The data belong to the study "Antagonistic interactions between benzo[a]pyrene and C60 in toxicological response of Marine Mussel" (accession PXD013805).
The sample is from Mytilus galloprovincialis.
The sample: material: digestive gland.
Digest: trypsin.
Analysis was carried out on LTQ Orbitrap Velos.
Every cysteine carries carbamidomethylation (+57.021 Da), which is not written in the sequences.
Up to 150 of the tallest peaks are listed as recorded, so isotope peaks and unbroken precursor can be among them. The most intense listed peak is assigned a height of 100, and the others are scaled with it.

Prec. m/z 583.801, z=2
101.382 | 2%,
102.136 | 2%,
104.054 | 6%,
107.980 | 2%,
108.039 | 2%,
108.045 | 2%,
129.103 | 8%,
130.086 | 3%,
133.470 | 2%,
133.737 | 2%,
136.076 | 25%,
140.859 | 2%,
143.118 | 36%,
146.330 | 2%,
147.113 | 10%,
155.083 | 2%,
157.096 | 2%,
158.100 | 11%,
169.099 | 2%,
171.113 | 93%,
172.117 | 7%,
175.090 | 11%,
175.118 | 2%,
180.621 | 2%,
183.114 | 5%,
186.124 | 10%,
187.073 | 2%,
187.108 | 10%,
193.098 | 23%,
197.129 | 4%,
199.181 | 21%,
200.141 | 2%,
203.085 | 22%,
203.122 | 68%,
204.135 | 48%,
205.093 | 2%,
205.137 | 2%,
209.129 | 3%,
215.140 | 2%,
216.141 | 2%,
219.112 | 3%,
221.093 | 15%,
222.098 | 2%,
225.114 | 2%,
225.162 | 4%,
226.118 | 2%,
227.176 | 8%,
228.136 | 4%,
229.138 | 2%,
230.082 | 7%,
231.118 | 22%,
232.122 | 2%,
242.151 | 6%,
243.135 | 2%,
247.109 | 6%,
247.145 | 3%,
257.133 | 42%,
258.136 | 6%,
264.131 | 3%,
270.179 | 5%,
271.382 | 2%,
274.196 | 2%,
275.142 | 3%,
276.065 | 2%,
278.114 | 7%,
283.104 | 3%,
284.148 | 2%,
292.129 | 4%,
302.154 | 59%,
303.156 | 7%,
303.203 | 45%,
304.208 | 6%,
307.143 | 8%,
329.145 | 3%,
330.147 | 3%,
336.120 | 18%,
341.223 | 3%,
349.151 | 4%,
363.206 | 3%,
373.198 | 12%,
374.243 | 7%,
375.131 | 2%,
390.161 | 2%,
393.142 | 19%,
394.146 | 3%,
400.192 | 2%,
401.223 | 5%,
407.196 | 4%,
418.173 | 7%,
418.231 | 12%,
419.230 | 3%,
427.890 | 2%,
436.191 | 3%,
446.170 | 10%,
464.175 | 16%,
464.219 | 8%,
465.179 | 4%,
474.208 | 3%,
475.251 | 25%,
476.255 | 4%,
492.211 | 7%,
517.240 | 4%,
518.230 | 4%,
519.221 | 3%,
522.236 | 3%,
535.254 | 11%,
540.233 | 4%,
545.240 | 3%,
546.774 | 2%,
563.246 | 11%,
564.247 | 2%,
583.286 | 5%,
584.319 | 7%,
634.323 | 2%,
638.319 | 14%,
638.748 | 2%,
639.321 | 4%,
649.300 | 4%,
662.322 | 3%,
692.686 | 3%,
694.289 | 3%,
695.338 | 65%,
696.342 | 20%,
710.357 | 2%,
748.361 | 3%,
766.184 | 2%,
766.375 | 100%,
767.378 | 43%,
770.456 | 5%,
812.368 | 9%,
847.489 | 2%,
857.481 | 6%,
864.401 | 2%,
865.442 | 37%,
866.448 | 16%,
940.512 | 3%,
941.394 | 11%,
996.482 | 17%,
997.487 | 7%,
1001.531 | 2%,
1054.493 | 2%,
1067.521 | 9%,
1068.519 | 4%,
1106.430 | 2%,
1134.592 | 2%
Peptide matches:
* VAMVAGYGDVGK (0.99)
Formula: C51H83N13O16S; Calculated mass: 1165.5801 Da; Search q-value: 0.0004; Protein: Adenosylhomocysteinase (MGAL_10B091492, A0A8B6DSL8); Neutral mass: 1165.587 Da; Stretches of unproven order: none
Annotation: imm. M at 104.054, y_1-H2O at 129.103, y_1-NH3 at 130.086, imm. Y at 136.076, a_2 at 143.118, y_1 at 147.113, int(VG) at 157.096, b_2 at 171.113, b_2 13C at 172.117, int(AM-CO) at 175.090, y_2-H2O at 186.124, y_2-NH3 at 187.108, int(GY-CO) at 193.098, int(AM) at 203.085, int(MV-CO) at 203.122, y_2 at 204.135, y_2 13C at 205.137, int(GY) at 221.093, int(GY) 13C at 222.098, int(VAG) at 228.136, int(MV) at 231.118, int(MV) 13C at 232.122, int(GYG) at 278.114, int(AGY) at 292.129, b_3 at 302.154, b_3 13C at 303.156, y_3 at 303.203, y_3 13C at 304.208, int(GDVG) at 329.145, int(YGD) at 336.120, int(AGYG) at 349.151, int(GYGD) at 393.142, int(GYGD) 13C at 394.146, b_4 at 401.223, y_4 at 418.231, y_4 13C at 419.230, y_5 at 475.251, y_5 13C at 476.255, y_6 at 638.319, y_6 13C at 639.321, y_7 at 695.338, y_7 13C at 696.342, y_8-H2O at 748.361, y_8 at 766.375, y_8 13C at 767.378, b_9 at 864.401, y_9 at 865.442, y_9 13C at 866.448, y_10 at 996.482, y_10 13C at 997.487, y_11 at 1067.521, y_11 13C at 1068.519